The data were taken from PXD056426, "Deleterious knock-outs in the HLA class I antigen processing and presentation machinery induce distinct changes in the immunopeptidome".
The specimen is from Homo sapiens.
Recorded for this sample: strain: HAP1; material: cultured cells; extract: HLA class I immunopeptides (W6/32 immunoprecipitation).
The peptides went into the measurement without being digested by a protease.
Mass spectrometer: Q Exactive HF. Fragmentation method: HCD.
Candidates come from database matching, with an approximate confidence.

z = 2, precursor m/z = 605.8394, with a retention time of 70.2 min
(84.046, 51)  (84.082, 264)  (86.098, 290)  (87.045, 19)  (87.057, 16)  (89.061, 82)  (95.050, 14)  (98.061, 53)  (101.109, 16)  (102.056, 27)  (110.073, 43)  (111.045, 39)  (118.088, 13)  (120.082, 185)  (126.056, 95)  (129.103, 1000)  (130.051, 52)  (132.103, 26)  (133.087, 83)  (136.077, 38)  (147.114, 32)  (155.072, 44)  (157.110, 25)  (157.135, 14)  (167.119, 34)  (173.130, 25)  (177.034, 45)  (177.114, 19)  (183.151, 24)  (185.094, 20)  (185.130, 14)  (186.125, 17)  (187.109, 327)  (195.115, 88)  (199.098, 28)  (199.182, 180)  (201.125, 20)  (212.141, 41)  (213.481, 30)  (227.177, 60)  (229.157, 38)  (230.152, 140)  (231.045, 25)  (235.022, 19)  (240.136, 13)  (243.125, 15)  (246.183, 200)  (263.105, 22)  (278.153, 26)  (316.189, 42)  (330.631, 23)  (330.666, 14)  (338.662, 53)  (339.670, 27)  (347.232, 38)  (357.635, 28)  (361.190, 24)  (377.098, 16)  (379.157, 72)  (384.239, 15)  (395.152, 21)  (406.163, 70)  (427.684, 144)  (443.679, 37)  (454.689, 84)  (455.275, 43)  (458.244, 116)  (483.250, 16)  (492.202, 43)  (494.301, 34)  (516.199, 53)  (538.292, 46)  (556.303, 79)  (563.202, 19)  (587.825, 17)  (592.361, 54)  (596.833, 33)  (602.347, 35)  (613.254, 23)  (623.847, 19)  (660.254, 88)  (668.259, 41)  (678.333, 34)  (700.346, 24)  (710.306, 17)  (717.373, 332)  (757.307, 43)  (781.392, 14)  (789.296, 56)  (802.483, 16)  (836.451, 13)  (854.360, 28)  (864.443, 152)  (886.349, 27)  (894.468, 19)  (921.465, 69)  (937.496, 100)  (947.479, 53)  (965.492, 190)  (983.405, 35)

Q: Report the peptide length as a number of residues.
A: 10 residues in total.

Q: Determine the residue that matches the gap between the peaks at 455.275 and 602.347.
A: The interval measures 147.072 and matches phenylalanine (F), residue mass 147.068.

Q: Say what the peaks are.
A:
84.05 Q-NH3 immonium
84.08 K-NH3 immonium
101.11 K immonium
118.09 y1
120.08 F immonium
229.16 y2-NH3
246.18 y2
347.23 y3
384.24 b3
455.28 b4
483.25 b8++
494.30 y4
538.29 b9-H2O++
596.83 prec-H2O++
602.35 b5
700.35 b6-NH3
717.37 b6
836.45 a7
864.44 b7
937.50 a8
947.48 b8-H2O
965.49 b8

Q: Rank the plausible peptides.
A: RQVAFDFTKV
ID confidence: 99%

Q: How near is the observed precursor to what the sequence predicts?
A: That is an error of +11.3 ppm, since the calculated m/z is 605.8326.

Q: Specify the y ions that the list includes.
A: y1, y2, y3 and y4.

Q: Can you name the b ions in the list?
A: b3, b4, b5, b6, b7 and b8.